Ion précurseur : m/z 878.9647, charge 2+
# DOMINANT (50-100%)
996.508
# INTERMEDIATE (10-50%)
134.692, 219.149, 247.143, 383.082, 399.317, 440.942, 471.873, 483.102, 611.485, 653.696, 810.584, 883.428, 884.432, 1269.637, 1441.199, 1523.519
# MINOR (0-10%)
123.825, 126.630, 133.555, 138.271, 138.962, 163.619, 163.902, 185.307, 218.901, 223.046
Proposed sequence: VFLGASSVLSNGTVYSR
Chance of being right: 90%
Formula: C78H125N21O25
Theoretical neutral mass: 1755.9155 Da
Matched intensity: 44%
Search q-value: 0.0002
Precursor neutral mass: 1755.915 Da
Residues the ladder does not order: V1-F2, L3-A5, S6-V8, S10-R17
Peak assignments:
  883.43 y8
  996.51 y9 +L
  1269.64 y12 +SSV
  247.14 b2 +VF
  219.15 a2

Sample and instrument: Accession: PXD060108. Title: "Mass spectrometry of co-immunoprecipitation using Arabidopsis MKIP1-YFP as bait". Taxon: Arabidopsis thaliana. Co-immunoprecipitation with anti-YFP beads coupled to shotgun proteomics was used to identify proteins bound to the plastid protein MKIP1 in Arabidopsis lines expressing MKIP1-YFP, with untransformed wild-type (Col-0) plants as controls. Three independent experiments with multiple replicate plants were analysed separately. Experimental condition: strain: Col-0; extract: anti-YFP co-immunoprecipitate. Digest: trypsin. Spectra were acquired on Q Exactive. These are deconvoluted peaks, so an ion of higher charge, the precursor included, can appear at its 1+ m/z.